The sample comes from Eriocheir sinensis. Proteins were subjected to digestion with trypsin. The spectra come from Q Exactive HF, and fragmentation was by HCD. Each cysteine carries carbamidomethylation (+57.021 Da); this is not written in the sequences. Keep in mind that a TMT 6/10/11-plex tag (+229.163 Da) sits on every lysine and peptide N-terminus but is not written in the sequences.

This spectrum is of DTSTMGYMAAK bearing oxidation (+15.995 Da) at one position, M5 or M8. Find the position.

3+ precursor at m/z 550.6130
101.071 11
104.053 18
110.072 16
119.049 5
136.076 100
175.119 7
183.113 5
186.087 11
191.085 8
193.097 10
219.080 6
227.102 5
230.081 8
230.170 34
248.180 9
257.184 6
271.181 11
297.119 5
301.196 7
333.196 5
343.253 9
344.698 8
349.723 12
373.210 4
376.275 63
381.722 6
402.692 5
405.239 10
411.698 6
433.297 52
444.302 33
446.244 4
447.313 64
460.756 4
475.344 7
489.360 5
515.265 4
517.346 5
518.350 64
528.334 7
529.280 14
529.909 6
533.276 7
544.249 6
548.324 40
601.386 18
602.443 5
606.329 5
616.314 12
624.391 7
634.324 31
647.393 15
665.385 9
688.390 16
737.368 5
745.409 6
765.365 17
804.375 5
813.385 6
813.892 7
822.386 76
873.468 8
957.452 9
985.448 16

The site turns out to be M8: DTSTMGYM(ox)AAK. M8 accounts for b5 at 765.365, b6 at 822.386 and b7 at 985.448, which M5 cannot do.

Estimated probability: 0.99
Fragment matches: M immonium 104.053, Y immonium 136.076, internal M(ox)A-CO 191.085, internal M(ox)A 219.080, tag ion 230.170, y4-CH4SO²⁺ 301.196, y4²⁺ 333.196, y1 376.275, b2 446.244, y2 447.313, b3-H2O 515.265, y3 518.350, prec-CH4SO³⁺ 529.280, b3 533.276, y4-CH4SO 601.386, a4 606.329, b4-H2O 616.314, b4 634.324, y4 665.385, a5 737.368, b5 765.365, b6-H2O 804.375, b6 822.386, a7 957.452, b7 985.448